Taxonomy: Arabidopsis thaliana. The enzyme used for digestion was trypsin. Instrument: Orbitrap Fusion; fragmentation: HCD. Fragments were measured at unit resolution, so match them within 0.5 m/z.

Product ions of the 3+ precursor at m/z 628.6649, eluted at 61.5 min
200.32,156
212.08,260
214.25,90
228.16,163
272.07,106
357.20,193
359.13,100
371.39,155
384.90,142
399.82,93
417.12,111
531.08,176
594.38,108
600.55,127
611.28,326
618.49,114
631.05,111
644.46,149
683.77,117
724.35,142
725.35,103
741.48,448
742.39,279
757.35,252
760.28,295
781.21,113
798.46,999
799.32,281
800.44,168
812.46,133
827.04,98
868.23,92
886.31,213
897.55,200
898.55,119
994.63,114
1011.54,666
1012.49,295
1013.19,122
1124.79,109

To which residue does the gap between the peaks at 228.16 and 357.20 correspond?
They sit 129.04 apart, and that matches glutamate (E) (residue mass 129.04).

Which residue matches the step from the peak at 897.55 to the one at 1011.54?
The gap is 113.99, which matches asparagine (N), residue mass 114.04.

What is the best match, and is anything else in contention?
NLESTNTINVGPNLLER - very strong, 99%

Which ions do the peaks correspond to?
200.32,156 [?]
212.08,260 [?]
214.25,90 [?]
228.16,163 [b2]
272.07,106 [?]
357.20,193 [b3]
359.13,100 [?]
371.39,155 [y6²⁺]
384.90,142 [?]
399.82,93 [y7²⁺]
417.12,111 [y3]
531.08,176 [?]
594.38,108 [?]
600.55,127 [?]
611.28,326 [?]
618.49,114 [?]
631.05,111 [?]
644.46,149 [y5]
683.77,117 [?]
724.35,142 [?]
725.35,103 [?]
741.48,448 [y6]
742.39,279 [?]
757.35,252 [?]
760.28,295 [b7]
781.21,113 [?]
798.46,999 [y7]
799.32,281 [y7 13C]
800.44,168 [?]
812.46,133 [?]
827.04,98 [?]
868.23,92 [?]
886.31,213 [?]
897.55,200 [y8]
898.55,119 [y8 13C]
994.63,114 [?]
1011.54,666 [y9]
1012.49,295 [y9 13C]
1013.19,122 [?]
1124.79,109 [y10]

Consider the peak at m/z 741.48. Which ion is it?
The annotation at m/z 741.48 is y6, which stands for the last 6 residues (PNLLER), charge 1+.